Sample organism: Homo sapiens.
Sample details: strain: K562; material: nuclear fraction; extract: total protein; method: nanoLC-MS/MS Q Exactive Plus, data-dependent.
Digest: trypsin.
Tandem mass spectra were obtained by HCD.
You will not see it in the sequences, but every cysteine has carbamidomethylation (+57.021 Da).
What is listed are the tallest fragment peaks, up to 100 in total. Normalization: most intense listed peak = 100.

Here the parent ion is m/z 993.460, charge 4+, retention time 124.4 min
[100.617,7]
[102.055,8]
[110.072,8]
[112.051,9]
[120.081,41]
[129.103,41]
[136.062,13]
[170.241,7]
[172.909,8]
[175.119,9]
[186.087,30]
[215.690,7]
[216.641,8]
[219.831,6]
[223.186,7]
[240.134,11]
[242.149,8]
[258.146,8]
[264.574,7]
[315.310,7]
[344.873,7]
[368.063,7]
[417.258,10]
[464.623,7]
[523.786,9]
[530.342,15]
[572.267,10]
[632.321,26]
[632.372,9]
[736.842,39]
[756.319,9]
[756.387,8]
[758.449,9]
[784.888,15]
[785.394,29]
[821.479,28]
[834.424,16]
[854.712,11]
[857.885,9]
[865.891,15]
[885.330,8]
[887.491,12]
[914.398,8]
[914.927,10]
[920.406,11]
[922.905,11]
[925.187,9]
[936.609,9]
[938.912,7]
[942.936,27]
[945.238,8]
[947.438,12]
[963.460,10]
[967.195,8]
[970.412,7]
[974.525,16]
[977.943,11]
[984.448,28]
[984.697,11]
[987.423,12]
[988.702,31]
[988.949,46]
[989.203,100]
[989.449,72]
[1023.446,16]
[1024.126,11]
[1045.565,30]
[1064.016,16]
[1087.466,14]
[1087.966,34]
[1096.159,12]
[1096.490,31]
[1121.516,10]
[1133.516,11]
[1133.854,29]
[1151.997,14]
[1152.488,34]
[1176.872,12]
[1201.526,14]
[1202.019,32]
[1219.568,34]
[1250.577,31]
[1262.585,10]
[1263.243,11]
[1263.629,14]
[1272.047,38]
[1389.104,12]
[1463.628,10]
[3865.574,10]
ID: NAEKELTDRNWDQEDEAEEVGTFSMASEEVLKNR selected as M+1
Estimated probability: 0.90
Modifications: none; Formula: C165H257N47O65S; Calculated mass: 3968.7970 Da; Explained intensity: 56%; Protein: Nuclear pore complex protein Nup50 (NUP50, Q9UKX7); Protein positions: 5-38; Precursor neutral mass: 3969.811 Da (M+1 peak)
Marked peaks: imm(E) at 102.055; imm(F) at 120.081; y1 at 175.119; b2 at 186.087; internal VGT-18 at 240.134; internal VGT at 258.146; y3 at 417.258; y4 at 530.342; b5 at 572.267; y11^2 at 632.321; b12^2 at 736.842; y13^2 at 756.387; y6 at 758.449; y14^2 at 784.888; y14^2 M+1 at 785.394; y15^2 at 834.424; y7 at 887.491; b15-17^2 at 914.398; b15^2 at 922.905; y17^2 at 963.460; y8 at 974.525; b16^2 at 987.423; prec-18^4 at 988.702; prec-17^4 at 988.949; prec-17^4 M+1 at 989.203; prec-17^4 M+2 at 989.449; y9 at 1045.565; b18^2 at 1087.466; b18^2 M+1 at 1087.966; y29^3 at 1133.516; y29^3 M+1 at 1133.854; b19^2 at 1151.997; b20^2 at 1201.526; b20^2 M+1 at 1202.019; y11 at 1263.629; b22-17^2 at 1272.047; b24-17^2 at 1389.104